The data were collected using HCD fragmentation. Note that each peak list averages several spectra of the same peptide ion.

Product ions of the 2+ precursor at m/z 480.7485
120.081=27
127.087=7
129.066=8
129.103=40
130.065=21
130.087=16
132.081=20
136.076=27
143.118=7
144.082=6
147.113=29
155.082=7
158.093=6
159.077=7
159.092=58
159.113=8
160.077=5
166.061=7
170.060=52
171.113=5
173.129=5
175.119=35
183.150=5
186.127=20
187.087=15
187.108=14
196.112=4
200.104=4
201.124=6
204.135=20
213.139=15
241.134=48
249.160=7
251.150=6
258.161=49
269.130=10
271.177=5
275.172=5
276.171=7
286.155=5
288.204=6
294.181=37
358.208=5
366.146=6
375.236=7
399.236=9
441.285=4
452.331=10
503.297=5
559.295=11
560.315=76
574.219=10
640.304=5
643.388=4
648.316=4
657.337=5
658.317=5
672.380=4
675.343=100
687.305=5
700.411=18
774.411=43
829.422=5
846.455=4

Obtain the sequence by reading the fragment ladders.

The precursor ion (m/z 480.7485, charge 2+) has a neutral mass of 959.482 Da.

With water plus a proton (19.018) as the starting point, the y ladder from the C-terminus reads:
y1 175.119: +156.101 = R
y2 288.204: +113.085 = L/I
y3 375.236: +87.032 = S
y4 503.297: +128.061 = Q
y5 560.315: +57.018 = G
y6 675.343: +115.028 = D
y7 774.411: +99.068 = V
Gap between the last y ion and the whole peptide (MH+): 186.08 = W

Match: WVDGQSLR, calculated mass 959.482 Da. The ladders do not distinguish L from I.

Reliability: secure
Annotated peaks:
675.343: y6
560.315: y5
159.092: imm W
258.161: a2
774.411: y7
175.119: y1
375.236: y3
158.093: y1-NH3
288.204: y2
286.155: b2
503.297: y4
271.177: y2-NH3
358.208: y3-NH3
657.337: y6-H2O
658.317: y6-NH3